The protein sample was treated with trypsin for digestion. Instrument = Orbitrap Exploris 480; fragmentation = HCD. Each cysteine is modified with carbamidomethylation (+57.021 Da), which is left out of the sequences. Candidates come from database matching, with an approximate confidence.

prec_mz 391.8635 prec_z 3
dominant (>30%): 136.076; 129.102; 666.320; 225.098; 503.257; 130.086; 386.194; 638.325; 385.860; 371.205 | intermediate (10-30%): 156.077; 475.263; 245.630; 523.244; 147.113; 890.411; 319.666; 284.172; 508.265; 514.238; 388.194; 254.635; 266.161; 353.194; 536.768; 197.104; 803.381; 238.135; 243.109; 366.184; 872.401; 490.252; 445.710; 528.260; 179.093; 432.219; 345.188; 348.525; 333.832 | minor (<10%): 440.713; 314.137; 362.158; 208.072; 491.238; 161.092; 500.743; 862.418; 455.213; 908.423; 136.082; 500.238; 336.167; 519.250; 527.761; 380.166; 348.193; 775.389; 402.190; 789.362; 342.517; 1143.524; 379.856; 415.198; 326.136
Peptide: TSRSAYHSHK
Posterior probability: 99%
Molecular formula: C49H76N18O16; Precursor error: +0.0 ppm; Explained intensity: 78%; Cleavages seen: 8 of 9; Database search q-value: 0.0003; Measured neutral mass: 1172.569 Da
Fragment ions: 147.11 -> y1, 284.17 -> y2, 371.21 -> y3, 508.27 -> y4, 254.64 -> y4(2+), 336.17 -> y5(2+), 415.20 -> y7(2+), 536.77 -> y9(2+), 345.19 -> b3, 432.22 -> b4, 503.26 -> b5, 666.32 -> b6, 803.38 -> b7, 402.19 -> b7(2+), 890.41 -> b8, 445.71 -> b8(2+), 514.24 -> b9(2+), 129.10 -> y1-H2O, 130.09 -> y1-NH3, 266.16 -> y2-H2O, 353.19 -> y3-H2O, 490.25 -> y4-H2O, 491.24 -> y4-NH3, 245.63 -> y4-H2O(2+), 527.76 -> y9-H2O(2+), 528.26 -> y9-NH3(2+), 872.40 -> b8-H2O, 161.09 -> a2, 475.26 -> a5, 638.33 -> a6, 775.39 -> a7, 862.42 -> a8, 385.86 -> prec-H2O(3+), 197.10 -> int(HS-CO), 225.10 -> int(HS), 362.16 -> int(HSH), 136.08 -> imm(Y), 386.19 -> prec-H2O(3+) M+1